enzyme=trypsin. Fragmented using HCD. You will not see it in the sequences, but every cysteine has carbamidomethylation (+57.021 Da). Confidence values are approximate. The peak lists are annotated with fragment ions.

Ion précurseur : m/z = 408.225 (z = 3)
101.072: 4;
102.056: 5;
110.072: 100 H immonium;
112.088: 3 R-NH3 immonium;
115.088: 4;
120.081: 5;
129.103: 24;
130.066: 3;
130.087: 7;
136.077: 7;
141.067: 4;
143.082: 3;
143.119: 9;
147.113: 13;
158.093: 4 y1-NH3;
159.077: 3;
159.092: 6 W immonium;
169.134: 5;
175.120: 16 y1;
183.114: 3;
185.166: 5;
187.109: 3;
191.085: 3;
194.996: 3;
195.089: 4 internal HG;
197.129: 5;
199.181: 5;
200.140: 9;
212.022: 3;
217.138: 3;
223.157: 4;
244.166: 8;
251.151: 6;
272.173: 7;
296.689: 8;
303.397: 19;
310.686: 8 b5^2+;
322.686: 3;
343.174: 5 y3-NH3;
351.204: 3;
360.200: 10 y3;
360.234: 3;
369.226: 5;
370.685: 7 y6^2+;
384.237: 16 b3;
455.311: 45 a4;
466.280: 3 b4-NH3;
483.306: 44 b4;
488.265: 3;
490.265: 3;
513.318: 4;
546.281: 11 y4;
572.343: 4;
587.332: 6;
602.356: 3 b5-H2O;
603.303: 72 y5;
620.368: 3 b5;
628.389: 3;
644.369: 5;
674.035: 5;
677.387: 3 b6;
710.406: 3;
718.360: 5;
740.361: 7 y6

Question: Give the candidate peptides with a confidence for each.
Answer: RINVHGWNAR
P(correct): 99%

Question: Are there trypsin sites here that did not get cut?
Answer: 1 missed, following R1.

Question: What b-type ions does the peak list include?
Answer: b3, b4, b5 and b6.

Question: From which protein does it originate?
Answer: Large ribosomal subunit protein bL34m (mRpL34, Q0E959), residues 49 to 58; it is shared, with other genes numbering 2.